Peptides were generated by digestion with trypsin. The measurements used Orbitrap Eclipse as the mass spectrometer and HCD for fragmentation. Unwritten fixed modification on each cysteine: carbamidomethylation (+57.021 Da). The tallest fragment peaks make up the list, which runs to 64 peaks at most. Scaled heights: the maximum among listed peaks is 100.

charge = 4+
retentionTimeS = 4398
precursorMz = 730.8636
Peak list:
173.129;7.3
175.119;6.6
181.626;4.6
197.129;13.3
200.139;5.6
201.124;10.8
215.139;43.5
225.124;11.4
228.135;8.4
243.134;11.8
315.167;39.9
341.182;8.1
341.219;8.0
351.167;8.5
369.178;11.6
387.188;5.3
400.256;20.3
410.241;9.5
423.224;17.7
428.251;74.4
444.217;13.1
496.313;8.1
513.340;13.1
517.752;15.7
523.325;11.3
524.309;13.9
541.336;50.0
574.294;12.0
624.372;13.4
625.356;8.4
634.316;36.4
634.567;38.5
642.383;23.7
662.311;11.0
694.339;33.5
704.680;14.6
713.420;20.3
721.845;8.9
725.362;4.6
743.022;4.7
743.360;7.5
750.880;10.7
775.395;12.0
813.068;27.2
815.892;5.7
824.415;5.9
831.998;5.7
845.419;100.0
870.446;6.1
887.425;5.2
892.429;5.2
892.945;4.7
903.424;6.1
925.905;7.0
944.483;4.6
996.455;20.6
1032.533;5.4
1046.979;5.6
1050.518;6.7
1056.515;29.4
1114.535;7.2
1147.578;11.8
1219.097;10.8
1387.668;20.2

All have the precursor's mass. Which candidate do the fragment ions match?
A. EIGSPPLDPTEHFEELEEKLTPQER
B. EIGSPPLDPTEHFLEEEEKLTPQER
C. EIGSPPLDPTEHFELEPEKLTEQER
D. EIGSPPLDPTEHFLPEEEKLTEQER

D fits best.

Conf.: 0.99
Marked peaks: y1 = 175.119; a2 = 215.139; b2-H2O = 225.124; b2 = 243.134; b4-H2O = 369.178; b4 = 387.188; internal PPLD = 423.224; y5 = 662.311; y11(2+) = 694.339; y17(3+) = 704.680; internal PTEHFL = 725.362; y18(3+) = 743.022; y18(3+) 13C = 743.360; y12(2+) = 750.880; y6 = 775.395; y20(3+) = 813.068; y13(2+) = 824.415; y21(3+) = 845.419; y14(2+) = 892.945; y8 = 1032.533; y17(2+) = 1056.515; y20(2+) = 1219.097; y11 = 1387.668